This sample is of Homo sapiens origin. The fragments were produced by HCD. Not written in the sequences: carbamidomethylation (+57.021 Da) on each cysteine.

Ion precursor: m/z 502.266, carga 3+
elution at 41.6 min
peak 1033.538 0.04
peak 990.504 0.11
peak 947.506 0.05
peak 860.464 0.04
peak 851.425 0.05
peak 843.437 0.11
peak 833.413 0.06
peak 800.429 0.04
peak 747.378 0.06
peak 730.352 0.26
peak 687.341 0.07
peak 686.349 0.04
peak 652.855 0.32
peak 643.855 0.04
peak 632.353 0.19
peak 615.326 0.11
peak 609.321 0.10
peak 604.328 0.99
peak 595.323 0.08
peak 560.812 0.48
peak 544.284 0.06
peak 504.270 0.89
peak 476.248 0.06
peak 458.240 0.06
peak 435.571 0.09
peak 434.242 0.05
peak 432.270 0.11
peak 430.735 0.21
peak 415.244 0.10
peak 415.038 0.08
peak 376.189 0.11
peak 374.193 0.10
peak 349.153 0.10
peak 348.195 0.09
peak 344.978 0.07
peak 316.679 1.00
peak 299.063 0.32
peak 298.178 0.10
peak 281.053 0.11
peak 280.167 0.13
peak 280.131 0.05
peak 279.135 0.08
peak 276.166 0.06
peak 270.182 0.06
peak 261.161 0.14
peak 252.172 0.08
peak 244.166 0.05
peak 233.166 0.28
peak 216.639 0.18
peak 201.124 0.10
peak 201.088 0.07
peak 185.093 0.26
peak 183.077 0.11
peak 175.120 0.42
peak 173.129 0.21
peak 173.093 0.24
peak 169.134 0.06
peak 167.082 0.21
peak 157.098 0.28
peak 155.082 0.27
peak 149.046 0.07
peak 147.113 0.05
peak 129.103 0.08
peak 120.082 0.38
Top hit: EAPSIFLDAETRR
Chance of being right: 0.99
Chemical formula: C65H105N19O22
Theoretical neutral mass: 1503.7682 Da
Backbone bonds with an ion: 9 of 12
From protein: Propionyl-CoA carboxylase alpha chain, mitochondrial (PCCA, P05165)
Species: Homo sapiens
Precursor neutral mass: 1503.776 Da
Marked peaks: {"y5 2+": 316.679, "y10 2+": 604.328, "y8 2+": 504.270, "y9 2+": 560.812, "y1": 175.120, "immonium F": 120.082, "y11 2+": 652.855, "internal IF-CO": 233.166, "internal PS-CO": 157.098, "y6-NH3": 730.352, "internal PS": 185.093, "a2": 173.093, "internal PS-H2O": 167.082, "internal SI-CO": 173.129, "y7 2+": 430.735, "y5": 632.353, "y3 2+": 216.639, "internal IF": 261.161, "internal PSI-H2O": 280.167, "y8-NH3": 990.504, "y7-NH3": 843.437, "y5-NH3": 615.326, "b2-H2O": 183.077, "y3": 432.270, "internal FLD": 376.189, "y3-NH3": 415.244, "internal SI": 201.124, "y6 2+": 374.193, "internal PSI": 298.178, "y11 3+": 435.571, "internal SIF": 348.195, "y10-H2O 2+": 595.323, "b2": 201.088, "internal AETR": 458.240, "y6": 747.378, "y4-NH3": 544.284, "b3-H2O": 280.131, "y7": 860.464, "y11-H2O 2+": 643.855}